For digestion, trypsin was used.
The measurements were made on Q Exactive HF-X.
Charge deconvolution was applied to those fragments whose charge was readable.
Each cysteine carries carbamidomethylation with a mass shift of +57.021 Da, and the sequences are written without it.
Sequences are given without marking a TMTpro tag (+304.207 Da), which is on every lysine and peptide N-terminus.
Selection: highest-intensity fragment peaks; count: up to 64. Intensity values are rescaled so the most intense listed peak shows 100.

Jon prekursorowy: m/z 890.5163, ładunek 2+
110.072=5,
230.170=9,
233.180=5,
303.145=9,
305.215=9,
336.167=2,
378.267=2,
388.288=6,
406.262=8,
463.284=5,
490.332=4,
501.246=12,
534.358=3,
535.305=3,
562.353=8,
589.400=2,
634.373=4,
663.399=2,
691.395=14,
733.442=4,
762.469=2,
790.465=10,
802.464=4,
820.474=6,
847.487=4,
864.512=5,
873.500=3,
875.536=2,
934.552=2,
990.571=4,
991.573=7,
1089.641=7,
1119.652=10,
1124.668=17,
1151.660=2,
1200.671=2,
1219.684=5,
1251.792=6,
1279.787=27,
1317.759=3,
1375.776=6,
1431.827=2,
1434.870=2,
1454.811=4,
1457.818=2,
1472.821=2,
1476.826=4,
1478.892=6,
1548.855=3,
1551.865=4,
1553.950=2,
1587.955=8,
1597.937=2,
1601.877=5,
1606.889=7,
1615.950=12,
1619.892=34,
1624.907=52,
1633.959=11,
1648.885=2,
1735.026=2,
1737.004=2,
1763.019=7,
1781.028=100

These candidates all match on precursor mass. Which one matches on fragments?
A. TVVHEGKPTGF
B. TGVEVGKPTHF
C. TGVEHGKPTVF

TGVEVGKPTHF, choice B. Matched b and y fragment ions: 1 for A, 12 for B and 6 for C.

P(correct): 0.99
Ion assignments:
303.145 → y2
501.246 → y4
990.571 → y6
1089.641 → y7
1317.759 → y9
406.262 → b1
463.284 → b2
562.353 → b3
691.395 → b4
790.465 → b5
847.487 → b6
1279.787 → b7
1200.671 → y8-H2O
378.267 → a1
534.358 → a3
663.399 → a4
762.469 → a5
1251.792 → a7
336.167 → PTH internal
589.400 → VGK internal
110.072 → imm. H
305.215 → cleaved tag